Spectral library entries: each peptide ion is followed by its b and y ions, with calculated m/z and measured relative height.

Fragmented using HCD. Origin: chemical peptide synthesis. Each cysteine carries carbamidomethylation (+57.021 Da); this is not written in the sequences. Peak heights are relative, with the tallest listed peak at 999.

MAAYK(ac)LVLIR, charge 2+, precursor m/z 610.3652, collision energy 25
m=175.119;h=360 y1
m=203.085;h=589 b2
m=274.122;h=649 b3
m=288.203;h=410 y2
m=392.276;h=110 y6 2+
m=401.287;h=689 y3
m=437.185;h=160 b4
m=473.808;h=529 y7 2+
m=500.355;h=519 y4
m=509.326;h=889 y8 2+
m=544.845;h=190 y9 2+
m=607.291;h=260 b5
m=613.440;h=999 y5
m=720.375;h=230 b6
m=783.545;h=849 y6
m=819.443;h=280 b7
m=932.527;h=350 b8
m=946.608;h=789 y7
m=1017.646;h=859 y8
m=1045.611;h=120 b9
m=1088.683;h=250 y9

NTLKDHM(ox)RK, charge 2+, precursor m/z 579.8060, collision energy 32
m=147.113;h=768 y1
m=216.098;h=999 b2
m=303.214;h=95 y2
m=329.182;h=252 b3
m=351.671;h=42 y5 2+
m=415.719;h=273 y6 2+
m=450.249;h=116 y3
m=472.261;h=452 y7 2+
m=506.753;h=273 b8 2+
m=522.785;h=284 y8 2+
m=572.304;h=725 b5
m=587.308;h=894 y4
m=702.335;h=820 y5
m=830.430;h=757 y6
m=943.514;h=263 y7

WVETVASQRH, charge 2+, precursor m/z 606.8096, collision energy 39
m=156.077;h=659 y1
m=286.155;h=480 b2
m=299.656;h=40 y5 2+
m=399.714;h=30 y7 2+
m=415.198;h=90 b3
m=440.236;h=80 y3
m=464.236;h=30 y8 2+
m=516.245;h=30 b4
m=527.268;h=340 y4
m=598.306;h=809 y5
m=697.374;h=360 y6
m=773.383;h=70 b7
m=798.422;h=549 y7
m=927.464;h=999 y8
m=1026.533;h=260 y9
m=1057.542;h=20 b9

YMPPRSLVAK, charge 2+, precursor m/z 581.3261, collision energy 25
m=147.113;h=50 y1
m=218.150;h=60 y2
m=295.111;h=130 b2
m=434.274;h=999 y8 2+
m=499.794;h=60 y9 2+
m=770.488;h=30 y7
m=867.541;h=370 y8
m=944.502;h=50 b8
m=1015.539;h=50 b9

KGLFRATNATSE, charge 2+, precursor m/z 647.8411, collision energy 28
m=148.060;h=190 y1
m=186.124;h=40 b2
m=235.092;h=659 y2
m=299.208;h=40 b3
m=336.140;h=150 y3
m=407.177;h=40 y4
m=444.756;h=80 b8 2+
m=446.276;h=20 b4
m=480.275;h=380 b9 2+
m=521.220;h=20 y5
m=530.799;h=999 b10 2+
m=574.315;h=549 b11 2+
m=602.377;h=50 b5
m=673.414;h=30 b6
m=774.462;h=40 b7
m=849.406;h=30 y8
m=888.505;h=70 b8
m=959.542;h=150 b9
m=996.474;h=50 y9
m=1060.590;h=140 b10
m=1109.559;h=40 y10
m=1147.622;h=20 b11
m=1166.580;h=210 y11

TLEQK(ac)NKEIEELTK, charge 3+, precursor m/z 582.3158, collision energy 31
m=147.113;h=100 y1
m=215.139;h=280 b2
m=248.160;h=170 y2
m=344.182;h=20 b3
m=361.245;h=70 y3
m=490.287;h=80 y4
m=495.279;h=10 y8 2+
m=507.267;h=10 b8 2+
m=552.301;h=40 y9 2+
m=619.330;h=100 y5
m=637.354;h=140 y10 2+
m=642.346;h=30 b5
m=701.383;h=190 y11 2+
m=732.414;h=90 y6
m=765.904;h=999 y12 2+
m=822.446;h=200 y13 2+
m=861.456;h=110 y7
m=989.551;h=40 y8
m=1013.526;h=10 b8
m=1103.594;h=100 y9
m=1273.700;h=50 y10
m=1384.695;h=10 b11

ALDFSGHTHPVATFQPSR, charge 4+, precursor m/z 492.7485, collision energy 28
m=175.119;h=100 y1
m=180.106;h=110 y3 2+
m=185.128;h=80 b2
m=262.151;h=60 y2
m=300.155;h=50 b3
m=359.204;h=999 y3
m=483.725;h=40 b9 2+
m=487.262;h=110 y4
m=501.772;h=30 y9 2+
m=507.923;h=10 y14 3+
m=532.251;h=30 b10 2+
m=556.946;h=20 y15 3+
m=581.786;h=110 b11 2+
m=595.289;h=80 y16 3+
m=617.304;h=220 b12 2+
m=634.331;h=40 y5
m=667.828;h=230 b13 2+
m=717.865;h=20 y13 2+
m=735.378;h=30 y6
m=741.362;h=60 b14 2+
m=761.381;h=80 y14 2+
m=806.416;h=80 y7
m=966.443;h=80 b9
m=1002.537;h=30 y9